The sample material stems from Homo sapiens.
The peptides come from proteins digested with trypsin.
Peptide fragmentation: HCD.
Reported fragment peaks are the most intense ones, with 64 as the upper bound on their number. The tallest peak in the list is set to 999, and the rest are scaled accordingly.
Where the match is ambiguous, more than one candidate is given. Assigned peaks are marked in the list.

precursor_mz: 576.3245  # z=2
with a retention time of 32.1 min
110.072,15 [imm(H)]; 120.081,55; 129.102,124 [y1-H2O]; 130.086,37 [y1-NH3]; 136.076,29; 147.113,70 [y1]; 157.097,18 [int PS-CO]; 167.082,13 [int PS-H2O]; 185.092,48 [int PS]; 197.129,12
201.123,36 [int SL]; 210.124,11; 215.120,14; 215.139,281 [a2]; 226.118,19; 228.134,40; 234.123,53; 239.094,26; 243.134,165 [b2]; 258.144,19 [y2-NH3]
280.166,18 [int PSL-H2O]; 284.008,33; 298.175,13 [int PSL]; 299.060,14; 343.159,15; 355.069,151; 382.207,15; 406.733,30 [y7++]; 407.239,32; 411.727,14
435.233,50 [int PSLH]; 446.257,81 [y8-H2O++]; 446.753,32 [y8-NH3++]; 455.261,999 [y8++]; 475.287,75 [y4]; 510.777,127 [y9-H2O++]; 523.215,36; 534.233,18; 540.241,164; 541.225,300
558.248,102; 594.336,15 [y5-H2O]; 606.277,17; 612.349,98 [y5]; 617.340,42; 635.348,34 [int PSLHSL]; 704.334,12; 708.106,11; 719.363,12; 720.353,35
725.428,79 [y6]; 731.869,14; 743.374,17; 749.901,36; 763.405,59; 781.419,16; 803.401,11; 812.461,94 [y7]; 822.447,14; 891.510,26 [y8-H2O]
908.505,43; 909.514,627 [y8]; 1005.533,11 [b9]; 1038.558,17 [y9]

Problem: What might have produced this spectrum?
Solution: IEPSLHSLQK (99%)

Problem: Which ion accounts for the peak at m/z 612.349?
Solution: The peak at m/z 612.349 is assigned to y5, which represents the last 5 residues (HSLQK), charge 1+.

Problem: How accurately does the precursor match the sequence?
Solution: The calculated m/z equals 576.3246; accordingly, the error equals -0.2 ppm.

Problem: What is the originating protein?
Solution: Protein-lysine methyltransferase METTL21C (METTL21C, Q5VZV1), residues 48 to 57.